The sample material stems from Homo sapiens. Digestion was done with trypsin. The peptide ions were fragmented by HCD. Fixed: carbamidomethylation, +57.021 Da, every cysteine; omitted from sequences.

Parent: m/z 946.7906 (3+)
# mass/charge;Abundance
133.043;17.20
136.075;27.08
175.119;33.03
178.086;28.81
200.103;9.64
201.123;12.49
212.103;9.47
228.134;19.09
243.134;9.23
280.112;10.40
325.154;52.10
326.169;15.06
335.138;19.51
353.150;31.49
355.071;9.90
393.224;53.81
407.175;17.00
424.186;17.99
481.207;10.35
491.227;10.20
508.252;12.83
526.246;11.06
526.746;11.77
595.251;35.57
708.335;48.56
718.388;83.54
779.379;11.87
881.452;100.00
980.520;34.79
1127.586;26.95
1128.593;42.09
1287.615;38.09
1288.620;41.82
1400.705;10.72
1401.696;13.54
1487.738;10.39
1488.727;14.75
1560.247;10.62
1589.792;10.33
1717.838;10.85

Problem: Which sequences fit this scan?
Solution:
  [+42.0106]-YFAGNLASGGAAGATSLCFVYPLDFAR	0.99

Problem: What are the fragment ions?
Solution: 175.12 is y1+; 393.22 is y3+; 508.25 is y4+; 718.39 is y6+; 881.45 is y7+; 980.52 is y8+; 1127.59 is y9+; 1287.62 is y10+; 1400.71 is y11+; 1487.74 is y12+; 353.15 is b2+; 424.19 is b3+; 481.21 is b4+; 595.25 is b5+; 708.34 is b6+; 779.38 is b7+; 491.23 is y4-NH3+; 335.14 is b2-H2O+; 178.09 is a1+; 325.15 is a2+; 200.10 is internal-GAA; 201.12 is internal-SL; 228.13 is internal-NL; 326.17 is internal-PLD; 407.18 is internal-CFV; 133.04 is imm. C(cam); 136.08 is imm. Y; 1288.62 is y10+ isotope; 1401.70 is y11+ isotope

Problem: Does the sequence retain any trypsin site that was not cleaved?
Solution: The peptide contains none.

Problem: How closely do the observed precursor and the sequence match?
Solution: Referenced to the computed m/z of 946.7900, the error is +0.6 ppm.